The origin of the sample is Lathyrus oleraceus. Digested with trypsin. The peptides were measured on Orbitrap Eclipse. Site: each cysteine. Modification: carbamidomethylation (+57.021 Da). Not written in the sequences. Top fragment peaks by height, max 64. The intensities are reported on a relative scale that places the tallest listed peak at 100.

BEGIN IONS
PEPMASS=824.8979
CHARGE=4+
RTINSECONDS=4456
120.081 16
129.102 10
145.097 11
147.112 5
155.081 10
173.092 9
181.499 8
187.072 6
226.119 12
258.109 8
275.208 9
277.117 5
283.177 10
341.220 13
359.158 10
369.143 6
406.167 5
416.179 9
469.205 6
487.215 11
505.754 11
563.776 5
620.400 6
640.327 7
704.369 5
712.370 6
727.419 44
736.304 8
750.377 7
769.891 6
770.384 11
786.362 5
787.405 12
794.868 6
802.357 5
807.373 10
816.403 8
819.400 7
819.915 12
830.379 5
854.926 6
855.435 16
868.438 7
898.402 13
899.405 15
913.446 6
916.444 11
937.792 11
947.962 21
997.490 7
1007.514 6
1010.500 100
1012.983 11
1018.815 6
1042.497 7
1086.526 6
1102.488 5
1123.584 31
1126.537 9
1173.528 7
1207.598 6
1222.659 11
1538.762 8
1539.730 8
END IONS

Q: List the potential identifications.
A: ATADQPGKVEEFEGEAVDSNVLPYCSIDKK
Probability: 0.99

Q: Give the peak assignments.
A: 1010.500 [y8], 1123.584 [y9], 947.962 [y17++], 120.081 [immonium F], 226.119 [b3-H2O], 505.754 [y8++], 487.215 [b5], 1222.659 [y10], 145.097 [a2], 155.081 [b2-H2O], 129.102 [y1-H2O], 283.177 [internal PGK], 359.158 [b4], 1126.537 [b11], 275.208 [y2], 173.092 [b2], 416.179 [internal TADQ], 258.109 [internal GEA], 1538.762 [y13], 819.400 [y14++], 868.438 [b9], 997.490 [b10], 750.377 [y6], 640.327 [internal PGKVEE], 854.926 [y15++], 469.205 [b5-H2O], 794.868 [b15++], 712.370 [y12++], 769.891 [y13++], 187.072 [internal AD], 913.446 [y7], 563.776 [b11++], 277.117 [internal EF], 147.112 [y1], 830.379 [b16++]

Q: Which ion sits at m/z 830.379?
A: Identity of m/z 830.379: b16++ - the first 16 residues (ATADQPGKVEEFEGEA), charge 2+.

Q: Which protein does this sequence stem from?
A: PGR5-like protein 1A (KIW84_042086, A0A9D4XBN5, Pisum sativum), residues 91 to 120.